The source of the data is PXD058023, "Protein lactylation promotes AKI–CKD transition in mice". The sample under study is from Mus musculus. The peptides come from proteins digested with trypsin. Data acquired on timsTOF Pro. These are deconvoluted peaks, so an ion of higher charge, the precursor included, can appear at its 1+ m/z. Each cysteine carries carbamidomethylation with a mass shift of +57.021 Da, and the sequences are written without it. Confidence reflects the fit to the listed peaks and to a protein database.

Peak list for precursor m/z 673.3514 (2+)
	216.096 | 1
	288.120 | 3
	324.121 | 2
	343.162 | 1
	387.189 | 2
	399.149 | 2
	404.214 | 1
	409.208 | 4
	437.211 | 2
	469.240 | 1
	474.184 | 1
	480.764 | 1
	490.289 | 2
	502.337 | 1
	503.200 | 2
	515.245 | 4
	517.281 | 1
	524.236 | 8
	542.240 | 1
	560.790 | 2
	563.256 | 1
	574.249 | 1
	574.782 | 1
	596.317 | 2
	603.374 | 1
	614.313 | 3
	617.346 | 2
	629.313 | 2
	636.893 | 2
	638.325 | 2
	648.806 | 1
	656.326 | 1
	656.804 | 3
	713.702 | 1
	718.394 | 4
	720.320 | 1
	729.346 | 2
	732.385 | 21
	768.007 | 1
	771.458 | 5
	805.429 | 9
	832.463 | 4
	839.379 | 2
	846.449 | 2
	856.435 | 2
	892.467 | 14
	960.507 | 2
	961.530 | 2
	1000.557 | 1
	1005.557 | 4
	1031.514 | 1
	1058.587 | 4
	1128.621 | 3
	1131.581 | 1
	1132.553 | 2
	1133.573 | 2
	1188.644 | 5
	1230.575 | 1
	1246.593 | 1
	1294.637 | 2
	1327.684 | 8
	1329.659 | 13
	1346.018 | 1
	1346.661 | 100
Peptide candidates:
1. GTEVQVDDIK(hib)R: 0.40
Precursor neutral mass: 1344.688 Da
Ions assigned:
	216.096 | 1 <?>
	288.120 | 3 <b3>
	324.121 | 2 <?>
	343.162 | 1 <?>
	387.189 | 2 <b4>
	399.149 | 2 <?>
	404.214 | 1 <?>
	409.208 | 4 <?>
	437.211 | 2 <?>
	469.240 | 1 <?>
	474.184 | 1 <?>
	480.764 | 1 <?>
	490.289 | 2 <?>
	502.337 | 1 <y3>
	503.200 | 2 <?>
	515.245 | 4 <b5>
	517.281 | 1 <?>
	524.236 | 8 <?>
	542.240 | 1 <?>
	560.790 | 2 <?>
	563.256 | 1 <?>
	574.249 | 1 <?>
	574.782 | 1 <?>
	596.317 | 2 <?>
	603.374 | 1 <?>
	614.313 | 3 <b6>
	617.346 | 2 <?>
	629.313 | 2 <?>
	636.893 | 2 <?>
	638.325 | 2 <?>
	648.806 | 1 <?>
	656.326 | 1 <?>
	656.804 | 3 <?>
	713.702 | 1 <?>
	718.394 | 4 <?>
	720.320 | 1 <?>
	729.346 | 2 <b7>
	732.385 | 21 <y5>
	768.007 | 1 <?>
	771.458 | 5 <?>
	805.429 | 9 <?>
	832.463 | 4 <?>
	839.379 | 2 <?>
	846.449 | 2 <?>
	856.435 | 2 <?>
	892.467 | 14 <?>
	960.507 | 2 <?>
	961.530 | 2 <?>
	1000.557 | 1 <?>
	1005.557 | 4 <?>
	1031.514 | 1 <?>
	1058.587 | 4 <y8>
	1128.621 | 3 <?>
	1131.581 | 1 <?>
	1132.553 | 2 <?>
	1133.573 | 2 <?>
	1188.644 | 5 <?>
	1230.575 | 1 <?>
	1246.593 | 1 <?>
	1294.637 | 2 <?>
	1327.684 | 8 <?>
	1329.659 | 13 <?>
	1346.018 | 1 <?>
	1346.661 | 100 <?>